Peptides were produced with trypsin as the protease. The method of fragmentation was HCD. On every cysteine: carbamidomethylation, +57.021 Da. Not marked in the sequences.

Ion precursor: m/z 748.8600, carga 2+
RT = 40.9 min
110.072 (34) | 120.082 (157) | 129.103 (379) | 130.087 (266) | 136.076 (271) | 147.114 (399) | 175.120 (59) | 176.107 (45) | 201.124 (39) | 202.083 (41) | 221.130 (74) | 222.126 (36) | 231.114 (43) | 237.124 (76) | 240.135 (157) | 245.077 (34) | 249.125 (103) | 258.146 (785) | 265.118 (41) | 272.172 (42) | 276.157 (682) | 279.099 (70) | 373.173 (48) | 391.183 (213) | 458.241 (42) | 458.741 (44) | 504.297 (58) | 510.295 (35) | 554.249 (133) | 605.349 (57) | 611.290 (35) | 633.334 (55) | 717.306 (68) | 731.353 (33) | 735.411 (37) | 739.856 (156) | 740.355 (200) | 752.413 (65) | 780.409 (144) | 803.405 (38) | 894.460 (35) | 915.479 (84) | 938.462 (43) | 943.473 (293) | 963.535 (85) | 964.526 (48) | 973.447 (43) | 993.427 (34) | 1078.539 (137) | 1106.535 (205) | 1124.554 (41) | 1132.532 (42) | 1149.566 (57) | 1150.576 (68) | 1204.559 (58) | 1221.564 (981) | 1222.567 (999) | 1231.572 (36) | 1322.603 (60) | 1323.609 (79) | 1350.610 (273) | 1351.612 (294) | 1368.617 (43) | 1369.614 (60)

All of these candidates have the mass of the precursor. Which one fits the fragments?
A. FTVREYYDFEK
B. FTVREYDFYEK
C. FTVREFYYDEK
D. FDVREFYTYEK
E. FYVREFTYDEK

Option C: FTVREFYYDEK. In terms of matched b and y ions, the counts are 9 for A, 9 for B, 15 for C, 5 for D and 9 for E.

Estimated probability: 99%
What each peak is: 120.082 = immonium F, 129.103 = y1-H2O, 130.087 = y1-NH3, 136.076 = immonium Y, 147.114 = y1, 201.124 = int(TV), 221.130 = a2, 231.114 = b2-H2O, 245.077 = int(DE), 249.125 = b2, 258.146 = y2-H2O, 276.157 = y2, 279.099 = int(YD), 373.173 = y3-H2O, 391.183 = y3, 504.297 = b4, 554.249 = y4, 611.290 = b9^2, 633.334 = b5, 717.306 = y5, 739.856 = p-H2O^2, 740.355 = p-H2O^2 M+1, 752.413 = a6, 780.409 = b6, 915.479 = a7, 943.473 = b7, 993.427 = y7, 1078.539 = a8, 1106.535 = b8, 1221.564 = b9, 1222.567 = b9 M+1, 1231.572 = y9-NH3, 1350.610 = b10, 1351.612 = b10 M+1